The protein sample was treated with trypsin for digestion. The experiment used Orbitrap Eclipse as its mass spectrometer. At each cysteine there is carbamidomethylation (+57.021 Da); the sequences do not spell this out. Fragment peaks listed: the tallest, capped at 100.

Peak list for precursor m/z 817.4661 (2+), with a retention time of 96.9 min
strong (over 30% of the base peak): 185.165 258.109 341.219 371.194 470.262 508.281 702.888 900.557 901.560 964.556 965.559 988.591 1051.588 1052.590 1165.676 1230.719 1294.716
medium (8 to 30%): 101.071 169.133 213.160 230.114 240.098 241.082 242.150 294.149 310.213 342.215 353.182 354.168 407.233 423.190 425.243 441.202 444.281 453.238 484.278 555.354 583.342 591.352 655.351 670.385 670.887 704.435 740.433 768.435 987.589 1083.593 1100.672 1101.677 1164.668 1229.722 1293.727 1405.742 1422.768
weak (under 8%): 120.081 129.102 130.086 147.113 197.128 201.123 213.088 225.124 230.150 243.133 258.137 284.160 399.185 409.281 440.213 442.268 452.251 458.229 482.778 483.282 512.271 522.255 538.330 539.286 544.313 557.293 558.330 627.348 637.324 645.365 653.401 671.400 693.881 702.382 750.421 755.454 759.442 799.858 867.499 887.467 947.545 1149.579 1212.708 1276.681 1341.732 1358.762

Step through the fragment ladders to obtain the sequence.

Precursor at m/z 817.4661 and 2+, hence neutral mass 1632.918 Da.

y ions: C-terminus first, starting mass water plus a proton (19.018):
y1 147.113: +128.095 = K
y2 294.149: +147.036 = M(+15.99)
y3 407.233: +113.084 = L/I
y4 508.281: +101.048 = T
y5 655.351: +147.070 = F
y6 768.435: +113.084 = L/I
y7 867.499: +99.064 = V
y8 964.556: +97.057 = P
y9 1051.588: +87.032 = S
y10 1164.668: +113.080 = L/I
y11 1293.727: +129.059 = E
Step from the final y ion to the whole peptide (MH+): 340.20 = an unread stretch

For the b series, read from the N-terminus and start from a proton (1.007):
b2 213.160: +212.153 = tentatively L/I + V, order unknown
b3 341.219: +128.059 = Q
b4 470.262: +129.043 = E
b5 583.342: +113.080 = L/I
b6 670.385: +87.043 = S

These steps get as far as [gap 212.153]QELSPVLFTLM(ox)K, leaving the gaps open. Any L could be I.

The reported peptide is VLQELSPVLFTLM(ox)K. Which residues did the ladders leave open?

212.153 Da is VL, whose residues add up to 212.152.
Total: 1632.916 Da calculated, 1632.918 Da from the precursor.

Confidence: 99%
Ions assigned: 101.071 (imm Q), 120.081 (imm F), 129.102 (y1-H2O), 130.086 (y1-NH3), 147.113 (y1), 185.165 (a2), 213.160 (b2), 230.150 (y2-CH4SO), 284.160 (internal-SPV), 294.149 (y2), 310.213 (internal-PVL), 341.219 (b3), 353.182 (internal-LQE-H2O), 371.194 (internal-LQE), 407.233 (y3), 442.268 (a4), 444.281 (y4-CH4SO), 452.251 (b4-H2O), 453.238 (b4-NH3), 470.262 (b4), 482.778 (y8++), 483.282 (y8++ iso1), 484.278 (internal-LQEL), 508.281 (y4), 555.354 (a5), 558.330 (internal-PVLFT), 583.342 (b5), 591.352 (y5-CH4SO), 655.351 (y5), 670.385 (b6), 702.382 (y12-H2O++), 704.435 (y6-CH4SO), 750.421 (y6-H2O), 768.435 (y6), 867.499 (y7), 900.557 (y8-CH4SO), 964.556 (y8), 987.589 (y9-CH4SO), 1051.588 (y9), 1100.672 (y10-CH4SO), 1164.668 (y10), 1229.722 (y11-CH4SO), 1276.681 (y11-NH3), 1293.727 (y11)